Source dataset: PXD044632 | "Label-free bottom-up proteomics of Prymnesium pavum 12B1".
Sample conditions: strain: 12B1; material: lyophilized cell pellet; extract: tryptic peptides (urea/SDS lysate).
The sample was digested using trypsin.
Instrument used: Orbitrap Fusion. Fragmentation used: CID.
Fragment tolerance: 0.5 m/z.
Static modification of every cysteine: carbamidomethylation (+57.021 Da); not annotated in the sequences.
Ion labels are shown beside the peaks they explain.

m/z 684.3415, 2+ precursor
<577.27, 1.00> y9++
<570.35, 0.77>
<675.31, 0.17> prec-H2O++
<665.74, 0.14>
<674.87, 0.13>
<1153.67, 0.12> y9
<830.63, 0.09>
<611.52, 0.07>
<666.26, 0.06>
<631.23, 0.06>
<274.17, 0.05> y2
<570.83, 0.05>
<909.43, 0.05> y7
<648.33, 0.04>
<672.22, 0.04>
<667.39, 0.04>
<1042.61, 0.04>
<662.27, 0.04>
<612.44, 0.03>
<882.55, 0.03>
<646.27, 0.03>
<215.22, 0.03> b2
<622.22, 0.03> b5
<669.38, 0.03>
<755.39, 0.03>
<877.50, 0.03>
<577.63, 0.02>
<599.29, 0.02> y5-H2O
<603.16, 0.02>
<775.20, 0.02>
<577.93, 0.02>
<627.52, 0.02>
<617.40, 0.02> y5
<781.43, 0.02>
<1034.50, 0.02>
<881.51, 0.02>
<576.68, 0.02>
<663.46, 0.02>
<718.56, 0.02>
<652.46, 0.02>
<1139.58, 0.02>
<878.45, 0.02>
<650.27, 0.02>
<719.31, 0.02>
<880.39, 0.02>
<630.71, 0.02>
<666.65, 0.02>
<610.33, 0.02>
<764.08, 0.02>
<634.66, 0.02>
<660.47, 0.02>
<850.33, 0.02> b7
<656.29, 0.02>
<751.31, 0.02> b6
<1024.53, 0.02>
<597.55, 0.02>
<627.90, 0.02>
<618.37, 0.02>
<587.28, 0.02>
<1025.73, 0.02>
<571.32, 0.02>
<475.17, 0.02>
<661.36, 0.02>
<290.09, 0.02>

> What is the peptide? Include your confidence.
{"LTPFYEVEDVR": "almost certain"}

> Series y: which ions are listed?
y2, y5, y7 and y9.

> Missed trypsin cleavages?
No.

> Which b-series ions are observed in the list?
b2, b5, b6 and b7.

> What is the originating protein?
Peptidase M20 dimerisation domain-containing protein (AB1Y20_004165, A0AB34J9Q2), residues 289 to 299.